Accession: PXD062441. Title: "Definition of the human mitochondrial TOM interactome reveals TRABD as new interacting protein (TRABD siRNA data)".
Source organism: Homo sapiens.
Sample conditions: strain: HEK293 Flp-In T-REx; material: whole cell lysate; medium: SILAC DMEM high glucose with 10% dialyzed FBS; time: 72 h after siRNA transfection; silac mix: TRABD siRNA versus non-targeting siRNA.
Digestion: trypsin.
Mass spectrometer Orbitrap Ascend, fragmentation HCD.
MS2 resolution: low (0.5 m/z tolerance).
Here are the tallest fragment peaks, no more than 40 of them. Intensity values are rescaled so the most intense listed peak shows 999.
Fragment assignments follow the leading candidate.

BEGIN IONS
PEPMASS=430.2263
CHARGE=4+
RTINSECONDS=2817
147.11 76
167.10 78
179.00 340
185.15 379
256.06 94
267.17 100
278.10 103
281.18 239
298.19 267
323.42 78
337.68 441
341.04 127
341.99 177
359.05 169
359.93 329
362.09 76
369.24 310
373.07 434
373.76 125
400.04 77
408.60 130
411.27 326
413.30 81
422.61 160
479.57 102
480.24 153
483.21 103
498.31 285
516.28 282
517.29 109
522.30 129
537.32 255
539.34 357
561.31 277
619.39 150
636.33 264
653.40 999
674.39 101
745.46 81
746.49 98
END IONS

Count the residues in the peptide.
15 residues.

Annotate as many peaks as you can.
167.10 is y1-H2O+; 185.15 is y1+; 256.06 is y2+; 281.18 is b5++; 323.42 is y5++; 337.68 is b6++; 369.24 is y3+; 373.07 is b7++; 422.61 is b8++; 480.24 is b9++ or y4-H2O+; 498.31 is y4+; 537.32 is b10++; 561.31 is b5+; 674.39 is b6+; 745.46 is b7+

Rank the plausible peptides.
R[+10.0083]GEAHLAVNDFELAR[+10.0083]
ID confidence: firm

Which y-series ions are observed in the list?
y1, y2, y3, y4 and y5.

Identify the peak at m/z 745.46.
The ion b7+ gives the peak at m/z 745.46; it corresponds to the first 7 residues (RGEAHLA), charge 1+.